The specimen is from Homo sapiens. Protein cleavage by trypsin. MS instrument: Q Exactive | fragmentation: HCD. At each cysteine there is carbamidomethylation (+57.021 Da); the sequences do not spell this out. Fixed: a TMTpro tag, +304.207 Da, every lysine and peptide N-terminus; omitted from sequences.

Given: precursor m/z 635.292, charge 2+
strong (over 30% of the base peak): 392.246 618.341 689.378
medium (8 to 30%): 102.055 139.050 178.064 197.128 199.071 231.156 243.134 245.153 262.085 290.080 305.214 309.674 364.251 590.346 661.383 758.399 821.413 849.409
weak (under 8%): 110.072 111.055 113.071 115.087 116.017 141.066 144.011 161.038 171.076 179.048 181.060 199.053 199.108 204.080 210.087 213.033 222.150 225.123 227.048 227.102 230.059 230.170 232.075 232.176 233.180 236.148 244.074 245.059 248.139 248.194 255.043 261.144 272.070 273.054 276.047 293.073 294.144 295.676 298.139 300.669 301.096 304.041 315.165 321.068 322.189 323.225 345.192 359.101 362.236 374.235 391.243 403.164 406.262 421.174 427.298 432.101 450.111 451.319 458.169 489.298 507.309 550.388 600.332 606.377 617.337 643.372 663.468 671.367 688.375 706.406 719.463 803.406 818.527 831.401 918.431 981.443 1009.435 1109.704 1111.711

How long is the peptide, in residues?
8 residues long.

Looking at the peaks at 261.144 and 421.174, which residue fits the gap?
The match is cysteine (C) with carbamidomethylation: gap 160.030, residue mass 160.031.

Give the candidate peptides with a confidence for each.
- SPEACCEL 99%

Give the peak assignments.
y2 = 261.144, y3 = 421.174, b1 = 392.246, b2 = 489.298, b3 = 618.341, b4 = 689.378, b5 = 849.409, b6 = 1009.435, y2-H2O = 243.134, y3-H2O = 403.164, b3-H2O = 600.332, b4-H2O = 671.367, b5-H2O = 831.401, a1 = 364.251, a3 = 590.346, a4 = 661.383, a5 = 821.413, a6 = 981.443, PE-CO internal = 199.108, AC-CO internal = 204.080, PE internal = 227.102, AC internal = 232.075, CE-CO internal = 262.085, CE-H2O internal = 272.070, CE internal = 290.080, CC-CO internal = 293.073, PEA internal = 298.139, CC internal = 321.068, CCE-H2O internal = 432.101, CCE internal = 450.111, PEAC internal = 458.169, imm. E = 102.055, cleaved tag = 305.214

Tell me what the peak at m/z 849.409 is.
It is b5 at m/z 849.409: the first 5 residues (SPEAC), charge 1+.

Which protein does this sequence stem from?
Uroporphyrinogen decarboxylase (UROD, P06132), residues 61 to 68.

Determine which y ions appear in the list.
y2 and y3.